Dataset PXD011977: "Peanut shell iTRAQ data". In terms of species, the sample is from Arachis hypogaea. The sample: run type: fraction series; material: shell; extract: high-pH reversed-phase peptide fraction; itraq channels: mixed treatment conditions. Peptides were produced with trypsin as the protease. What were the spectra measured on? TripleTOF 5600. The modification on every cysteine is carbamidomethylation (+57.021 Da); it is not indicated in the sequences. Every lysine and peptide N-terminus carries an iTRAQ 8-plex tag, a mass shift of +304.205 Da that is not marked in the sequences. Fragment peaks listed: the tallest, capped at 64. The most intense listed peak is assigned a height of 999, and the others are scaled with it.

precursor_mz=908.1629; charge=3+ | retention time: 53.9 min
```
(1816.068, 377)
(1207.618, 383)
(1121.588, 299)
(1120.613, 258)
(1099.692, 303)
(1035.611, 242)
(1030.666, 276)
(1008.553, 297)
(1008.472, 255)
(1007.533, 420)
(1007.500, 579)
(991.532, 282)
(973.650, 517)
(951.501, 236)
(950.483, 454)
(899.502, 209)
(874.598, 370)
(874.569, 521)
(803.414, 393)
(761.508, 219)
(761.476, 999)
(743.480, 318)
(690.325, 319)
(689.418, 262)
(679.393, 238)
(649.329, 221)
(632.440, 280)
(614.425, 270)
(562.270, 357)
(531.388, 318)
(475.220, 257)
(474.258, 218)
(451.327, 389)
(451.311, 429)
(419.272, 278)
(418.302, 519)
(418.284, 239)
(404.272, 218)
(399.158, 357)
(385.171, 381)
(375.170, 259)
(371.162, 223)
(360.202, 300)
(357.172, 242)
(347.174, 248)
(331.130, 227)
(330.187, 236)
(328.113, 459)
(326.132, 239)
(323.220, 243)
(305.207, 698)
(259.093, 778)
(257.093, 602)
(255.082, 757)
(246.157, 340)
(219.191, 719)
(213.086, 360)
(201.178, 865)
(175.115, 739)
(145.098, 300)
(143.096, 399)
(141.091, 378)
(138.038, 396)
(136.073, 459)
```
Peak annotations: 246.157 = y2, 360.202 = y3, 475.220 = y4, 562.270 = y5, 690.325 = y6, 803.414 = y7, 950.483 = y8, 1007.500 = y9, 1207.618 = y11, 418.302 = b1, 531.388 = b2, 632.440 = b3, 761.476 = b4, 874.569 = b5, 973.650 = b6, 1030.666 = b7, 614.425 = b3-H2O, 743.480 = b4-H2O, 1099.692 = b8-H2O, 331.130 = int QSD, 399.158 = int PDDA
Rank 1: LITELVGSPDDASLGFLQSDNAR
Match probability: 0.99
Monoisotopic mass: 2721.4128 Da
Bond coverage: 16 of 22
Observed mass: 2721.467 Da